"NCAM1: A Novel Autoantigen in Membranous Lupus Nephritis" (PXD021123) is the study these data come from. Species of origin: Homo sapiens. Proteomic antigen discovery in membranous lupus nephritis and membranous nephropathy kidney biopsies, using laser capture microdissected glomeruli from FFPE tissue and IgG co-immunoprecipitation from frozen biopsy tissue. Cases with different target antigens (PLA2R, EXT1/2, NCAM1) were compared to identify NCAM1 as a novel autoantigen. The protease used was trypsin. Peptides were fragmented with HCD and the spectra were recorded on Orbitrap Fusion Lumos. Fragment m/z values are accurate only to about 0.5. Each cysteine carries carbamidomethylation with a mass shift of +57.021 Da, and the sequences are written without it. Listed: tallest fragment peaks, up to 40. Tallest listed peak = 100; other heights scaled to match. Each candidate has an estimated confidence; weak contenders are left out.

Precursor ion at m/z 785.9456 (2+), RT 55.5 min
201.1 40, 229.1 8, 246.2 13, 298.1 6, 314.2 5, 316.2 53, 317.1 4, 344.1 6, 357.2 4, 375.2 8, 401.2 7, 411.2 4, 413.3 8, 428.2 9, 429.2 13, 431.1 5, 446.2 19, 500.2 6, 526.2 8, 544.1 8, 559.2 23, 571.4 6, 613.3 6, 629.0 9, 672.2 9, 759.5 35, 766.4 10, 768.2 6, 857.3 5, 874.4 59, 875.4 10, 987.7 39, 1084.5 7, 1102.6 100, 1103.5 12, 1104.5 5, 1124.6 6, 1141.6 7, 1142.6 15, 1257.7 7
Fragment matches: y8 at 874.4, b2 at 201.1, y9 at 987.7, y2 at 246.2, y8 13C at 875.4, a5 at 428.2, y2-NH3 at 229.1, y12 at 1257.7, b3 at 314.2
Plausible peptides:
1. AELAAQLGLTQTQVK	fairly confident, 90%
Formula: C68H119N19O23
Calculated mass: 1569.8726 Da
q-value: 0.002
Protein: Homeobox protein DLX-3 (DLX3, O60479)
Observed mass: 1569.877 Da
Order not fixed by the main ion series: A1-E2, A4-Q6, G8-Q13, V14-K15